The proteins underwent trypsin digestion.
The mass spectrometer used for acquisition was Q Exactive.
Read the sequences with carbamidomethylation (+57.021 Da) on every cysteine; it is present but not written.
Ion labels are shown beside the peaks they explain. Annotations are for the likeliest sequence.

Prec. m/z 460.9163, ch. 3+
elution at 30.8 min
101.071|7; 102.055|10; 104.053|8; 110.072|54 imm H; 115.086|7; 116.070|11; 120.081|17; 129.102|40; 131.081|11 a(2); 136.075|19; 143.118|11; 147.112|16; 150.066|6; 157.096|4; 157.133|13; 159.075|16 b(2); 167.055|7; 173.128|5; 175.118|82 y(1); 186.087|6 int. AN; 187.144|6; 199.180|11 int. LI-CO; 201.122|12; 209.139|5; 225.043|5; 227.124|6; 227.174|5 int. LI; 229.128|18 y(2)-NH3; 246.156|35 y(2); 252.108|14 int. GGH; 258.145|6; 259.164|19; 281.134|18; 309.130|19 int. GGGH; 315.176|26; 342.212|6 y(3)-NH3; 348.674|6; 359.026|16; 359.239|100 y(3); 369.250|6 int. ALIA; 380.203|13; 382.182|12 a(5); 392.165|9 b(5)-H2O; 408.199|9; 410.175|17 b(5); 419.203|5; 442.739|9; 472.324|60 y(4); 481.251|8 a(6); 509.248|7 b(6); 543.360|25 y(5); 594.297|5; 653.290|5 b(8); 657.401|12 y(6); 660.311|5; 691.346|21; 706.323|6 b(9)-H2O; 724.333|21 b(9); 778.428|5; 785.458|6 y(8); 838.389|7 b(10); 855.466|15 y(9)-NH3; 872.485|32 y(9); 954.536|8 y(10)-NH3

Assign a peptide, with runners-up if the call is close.
TGGGHVSGANALIAR
Confidence: 0.99

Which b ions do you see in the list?
b2, b5, b6, b8, b9 and b10.